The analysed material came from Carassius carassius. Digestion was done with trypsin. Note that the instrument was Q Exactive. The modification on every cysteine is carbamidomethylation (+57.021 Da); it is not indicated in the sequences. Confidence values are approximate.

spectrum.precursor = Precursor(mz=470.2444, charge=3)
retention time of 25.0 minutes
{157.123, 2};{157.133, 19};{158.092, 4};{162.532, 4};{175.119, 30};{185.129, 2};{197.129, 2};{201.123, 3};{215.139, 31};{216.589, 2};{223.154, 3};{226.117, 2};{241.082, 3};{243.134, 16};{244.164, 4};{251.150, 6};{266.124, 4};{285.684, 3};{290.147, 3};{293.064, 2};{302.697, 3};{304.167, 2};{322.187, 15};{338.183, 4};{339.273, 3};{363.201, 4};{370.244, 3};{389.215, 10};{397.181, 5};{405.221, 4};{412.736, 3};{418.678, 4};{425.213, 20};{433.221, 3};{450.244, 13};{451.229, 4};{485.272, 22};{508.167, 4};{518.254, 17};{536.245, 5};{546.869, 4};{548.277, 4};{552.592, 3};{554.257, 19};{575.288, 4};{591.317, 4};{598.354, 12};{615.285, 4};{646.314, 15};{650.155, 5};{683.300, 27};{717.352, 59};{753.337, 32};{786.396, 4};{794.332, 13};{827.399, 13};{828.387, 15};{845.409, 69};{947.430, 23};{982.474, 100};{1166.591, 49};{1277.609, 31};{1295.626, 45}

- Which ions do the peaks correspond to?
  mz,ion
175.119,y1 +R
290.147,y2 +D
389.215,y3 +V
518.254,y4 +E
646.314,y5 +Q
717.352,y6 +A
845.409,y7 +Q
982.474,y8 +H
548.277,y9++ +L
1166.591,y10 +A
1295.626,y11 +E
243.134,b2 +LE
158.092,y1-NH3
827.399,y7-H2O
828.387,y7-NH3
575.288,y10-NH3++
1277.609,y11-H2O
215.139,a2
157.133,int(AL-CO)
185.129,int(AL)
223.154,int(LH-CO)
251.150,int(LH)
266.124,int(HQ)
322.187,int(ALH)
450.244,int(ALHQ)
451.229,int(EALH)

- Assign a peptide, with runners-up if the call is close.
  {"LEALHQAQEVDR": "firm"}

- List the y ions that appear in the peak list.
  y1, y2, y3, y4, y5, y6, y7, y8, y9, y10 and y11.

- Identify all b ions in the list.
  b2.

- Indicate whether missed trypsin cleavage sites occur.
  None were missed.

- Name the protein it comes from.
  Ribosome quality control complex subunit NEMF (LOC113074528, A0A6P6N2F2, Carassius auratus), residues 335 to 346; the same sequence is also encoded elsewhere (other genes: 1).